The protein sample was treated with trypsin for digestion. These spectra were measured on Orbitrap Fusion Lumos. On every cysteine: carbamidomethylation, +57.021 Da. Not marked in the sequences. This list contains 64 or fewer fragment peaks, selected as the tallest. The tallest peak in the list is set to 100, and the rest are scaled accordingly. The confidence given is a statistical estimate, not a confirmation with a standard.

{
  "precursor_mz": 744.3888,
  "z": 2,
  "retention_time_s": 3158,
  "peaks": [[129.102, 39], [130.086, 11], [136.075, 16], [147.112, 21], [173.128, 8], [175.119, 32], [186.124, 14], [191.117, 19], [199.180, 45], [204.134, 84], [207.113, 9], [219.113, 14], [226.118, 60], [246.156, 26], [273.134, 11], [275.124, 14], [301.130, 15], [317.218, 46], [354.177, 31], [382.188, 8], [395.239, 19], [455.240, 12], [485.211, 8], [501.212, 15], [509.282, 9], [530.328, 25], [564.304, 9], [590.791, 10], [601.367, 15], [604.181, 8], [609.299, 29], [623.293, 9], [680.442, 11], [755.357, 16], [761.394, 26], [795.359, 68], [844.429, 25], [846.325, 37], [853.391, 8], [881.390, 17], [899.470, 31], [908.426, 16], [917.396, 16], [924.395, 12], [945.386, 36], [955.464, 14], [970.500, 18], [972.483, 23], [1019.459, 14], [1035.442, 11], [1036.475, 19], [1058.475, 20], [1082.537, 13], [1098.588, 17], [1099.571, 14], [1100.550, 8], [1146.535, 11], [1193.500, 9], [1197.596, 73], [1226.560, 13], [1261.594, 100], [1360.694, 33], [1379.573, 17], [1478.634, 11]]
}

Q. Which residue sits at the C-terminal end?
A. Lysine, i.e. K.

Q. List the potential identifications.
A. IIPQQM[Oxidation]CAGGVIGK
ID confidence: 0.99

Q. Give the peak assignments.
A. y12 at 1261.594; y2 at 204.134; y12-CH4SO at 1197.596; y3 at 317.218; a2 at 199.180; y1-H2O at 129.102; internal PQQ at 354.177; y8 at 761.394; y9-CH4SO at 844.429; y6 at 530.328; y1 at 147.112; y10 at 1036.475; y9 at 908.426; internal PQQM[Oxidation] at 501.212; y7 at 601.367; y2-H2O at 186.124; y10-NH3 at 1019.459; y1-NH3 at 130.086; y11-CH4SO at 1100.550

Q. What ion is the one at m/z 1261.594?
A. At m/z 1261.594 the ion is y12, which denotes the last 12 residues (PQQMCAGGVIGK), charge 1+.